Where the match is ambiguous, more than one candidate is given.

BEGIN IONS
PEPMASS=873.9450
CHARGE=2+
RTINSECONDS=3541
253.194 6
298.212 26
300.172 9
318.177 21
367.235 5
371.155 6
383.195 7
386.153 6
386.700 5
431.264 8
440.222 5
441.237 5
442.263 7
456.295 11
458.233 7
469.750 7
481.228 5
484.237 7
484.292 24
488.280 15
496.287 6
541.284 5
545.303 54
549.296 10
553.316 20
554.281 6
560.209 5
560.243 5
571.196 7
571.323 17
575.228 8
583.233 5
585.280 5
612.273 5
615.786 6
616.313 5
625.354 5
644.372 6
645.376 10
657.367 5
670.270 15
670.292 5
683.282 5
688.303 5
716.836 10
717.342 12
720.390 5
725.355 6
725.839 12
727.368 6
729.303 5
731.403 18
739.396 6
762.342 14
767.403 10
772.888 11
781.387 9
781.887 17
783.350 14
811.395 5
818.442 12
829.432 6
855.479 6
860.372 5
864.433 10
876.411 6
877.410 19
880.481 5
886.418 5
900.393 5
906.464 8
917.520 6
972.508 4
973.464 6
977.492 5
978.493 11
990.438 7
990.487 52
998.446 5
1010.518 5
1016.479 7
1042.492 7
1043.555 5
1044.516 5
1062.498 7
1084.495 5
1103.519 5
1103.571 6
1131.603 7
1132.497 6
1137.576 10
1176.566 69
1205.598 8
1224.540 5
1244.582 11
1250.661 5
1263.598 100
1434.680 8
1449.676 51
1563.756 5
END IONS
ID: AIIWSWDGSSVGGLGNK - 99%
Calculated monoisotopic mass: 1745.8737 Da | Precursor mass error: +1.0 ppm | Observed mass: 1745.875 Da | Residues whose order the peaks leave open: A1-I2, D7-G8, G15-K17
Peak assignments: 318.18 (y3 +GNK) | 431.26 (y4 +L) | 488.28 (y5 +G) | 545.30 (y6 +G) | 644.37 (y7 +V) | 731.40 (y8 +S) | 818.44 (y9 +S) | 990.49 (y11 +DG) | 1176.57 (y12 +W) | 1263.60 (y13 +S) | 1449.68 (y14 +W) | 781.89 (y15++ +I) | 298.21 (b3 +AII) | 484.29 (b4 +W) | 571.32 (b5 +S) | 1016.48 (b9) | 1103.52 (b10 +S) | 973.46 (y11-NH3) | 716.84 (y14-NH3++) | 772.89 (y15-H2O++) | 829.43 (y16-H2O++) | 553.32 (b5-H2O) | 739.40 (b6-H2O) | 456.30 (a4) | 300.17 (internal-IW) | 575.23 (internal-WSWD) | 717.34 (y14-NH3++ M+1)

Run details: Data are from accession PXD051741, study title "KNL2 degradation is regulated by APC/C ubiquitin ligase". The sample was prepared from Arabidopsis thaliana. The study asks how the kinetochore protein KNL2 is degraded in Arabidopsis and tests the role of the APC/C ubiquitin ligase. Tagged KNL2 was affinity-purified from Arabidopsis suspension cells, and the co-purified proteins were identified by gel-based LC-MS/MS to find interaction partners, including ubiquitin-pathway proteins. Experimental condition: extract: IgG bead affinity purification, in-gel tryptic digest. Cleavage enzyme: trypsin. Measurements were performed with maXis as the instrument.